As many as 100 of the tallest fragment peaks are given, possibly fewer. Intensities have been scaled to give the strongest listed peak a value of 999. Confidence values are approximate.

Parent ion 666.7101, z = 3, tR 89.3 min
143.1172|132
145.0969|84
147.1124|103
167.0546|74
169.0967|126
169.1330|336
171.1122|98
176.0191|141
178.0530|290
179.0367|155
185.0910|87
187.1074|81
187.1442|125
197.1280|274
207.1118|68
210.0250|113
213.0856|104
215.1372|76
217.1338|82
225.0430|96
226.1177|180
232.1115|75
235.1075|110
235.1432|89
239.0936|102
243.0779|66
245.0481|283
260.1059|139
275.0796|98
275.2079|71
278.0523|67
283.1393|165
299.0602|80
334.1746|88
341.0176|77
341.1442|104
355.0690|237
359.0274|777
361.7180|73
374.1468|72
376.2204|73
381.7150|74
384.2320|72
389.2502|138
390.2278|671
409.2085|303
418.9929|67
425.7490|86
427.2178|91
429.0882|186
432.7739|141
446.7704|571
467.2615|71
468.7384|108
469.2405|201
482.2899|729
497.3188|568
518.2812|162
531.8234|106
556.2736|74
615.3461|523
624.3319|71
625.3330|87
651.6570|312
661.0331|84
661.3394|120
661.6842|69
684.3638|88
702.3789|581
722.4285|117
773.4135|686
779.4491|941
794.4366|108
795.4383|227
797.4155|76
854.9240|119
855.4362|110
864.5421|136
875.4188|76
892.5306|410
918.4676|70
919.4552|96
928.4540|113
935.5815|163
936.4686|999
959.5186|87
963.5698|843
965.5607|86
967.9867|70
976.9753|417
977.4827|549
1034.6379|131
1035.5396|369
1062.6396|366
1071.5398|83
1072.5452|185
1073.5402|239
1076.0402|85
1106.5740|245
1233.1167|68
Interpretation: NRLLPQGLAVYASPENKK
Est. probability: 99%
Mods: none
Calculated monoisotopic mass: 1997.1058 Da
Precursor mass error: +1.3 ppm
Cleavages seen: 13 of 17
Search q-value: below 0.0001
Source protein: Large ribosomal subunit protein bL9m (MRPL9, Q9BYD2)
Residues: 121-138
Observed mass: 1997.108 Da
Order taken from the database: N1-L3, P5-Q6, P14-E15
Explained peaks:
y8	936.47
b7	779.45
b9	963.57
b9++	482.29
y7	773.41
b7++	390.23
y6	702.38
b8++	446.77
b4	497.32
y5	615.35
b8	892.53
y9	1035.54
b10	1062.64
y10	1106.57
internal-PENK	469.24
internal-PQ	226.12
internal-PQG	283.14
a9	935.58
y9++	518.28
y3	389.25
a8	864.54
internal-GL-CO	143.12
a10	1034.64
b6	722.43
internal-YA	235.11
y8++	468.74
b10++	531.82
internal-PEN	341.14
y1	147.11
internal-GL	171.11
y8-NH3	919.46
internal-AVY	334.17
y6-H2O	684.36
internal-SP	185.09
parent-NH3+++	661.03
b7-NH3++	381.72
b6++	361.72
b3	384.23
y2	275.21
internal-PQGLA	467.26
y8-H2O	918.47
internal-YA-CO	207.11
Apparently also in the isolation window: VC(+57.02)NYGLTFTQK [z=2] - b2 260.11, b3 374.15, y3 376.22, y5 624.33, y7 794.44, y9 1071.54

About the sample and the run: Organisms in this study: Homo sapiens and Mus musculus. The enzyme used for digestion was trypsin. Spectra from Q Exactive.